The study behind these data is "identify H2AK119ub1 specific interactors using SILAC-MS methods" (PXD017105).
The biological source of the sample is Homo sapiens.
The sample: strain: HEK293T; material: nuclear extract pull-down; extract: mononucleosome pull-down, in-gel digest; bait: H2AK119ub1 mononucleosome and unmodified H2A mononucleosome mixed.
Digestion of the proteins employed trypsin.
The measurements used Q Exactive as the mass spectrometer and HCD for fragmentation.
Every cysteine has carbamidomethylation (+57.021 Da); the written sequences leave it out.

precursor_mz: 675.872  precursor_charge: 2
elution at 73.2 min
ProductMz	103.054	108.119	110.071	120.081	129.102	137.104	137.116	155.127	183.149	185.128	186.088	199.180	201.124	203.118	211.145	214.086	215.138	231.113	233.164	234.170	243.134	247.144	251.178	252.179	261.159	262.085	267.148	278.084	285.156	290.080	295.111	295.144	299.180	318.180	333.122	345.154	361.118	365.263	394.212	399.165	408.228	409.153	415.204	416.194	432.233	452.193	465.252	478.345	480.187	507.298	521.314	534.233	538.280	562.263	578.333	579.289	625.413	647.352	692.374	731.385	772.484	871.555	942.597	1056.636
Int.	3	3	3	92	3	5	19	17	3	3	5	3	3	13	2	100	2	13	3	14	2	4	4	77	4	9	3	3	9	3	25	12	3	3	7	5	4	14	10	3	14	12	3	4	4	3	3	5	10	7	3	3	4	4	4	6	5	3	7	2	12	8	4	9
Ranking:
1. FM(ox)NAVFFLLPK(+8): 99%
Modifications: oxidation on M2 and a heavy SILAC label on K11
Monoisotopic mass: 1349.7297 Da
Cleavages seen: 9 of 10
Organism: Homo sapiens
Observed mass: 1349.729 Da
Order not shown by the fragments: F1-M2
Peak identities: 120.081 F immonium, 252.179 y_2, 295.111 b_2, 137.116 y_1-18, 155.127 y_1, 408.228 internal FFL, 365.263 y_3, 234.170 y_2-18, 231.113 b_2-64, 772.484 y_6, 295.144 internal FF, 409.153 b_3, 394.212 internal VFF, 480.187 b_4, 285.156 internal NAV, 262.085 internal M(ox)N, 1056.636 y_9, 871.555 y_7, 333.122 internal M(ox)NA, 507.298 internal VFFL, 345.154 b_3-64, 478.345 y_4, 186.088 internal NA, 625.413 y_5, 261.159 internal FL, 942.597 y_8, 247.144 internal VF, 416.194 b_4-64, 452.193 a_4, 465.252 internal AVFF, 233.164 internal FL-28, 521.314 internal FFLL, 318.180 internal AVF, 183.149 internal LP-28, 267.148 internal FF-28, 211.145 internal LP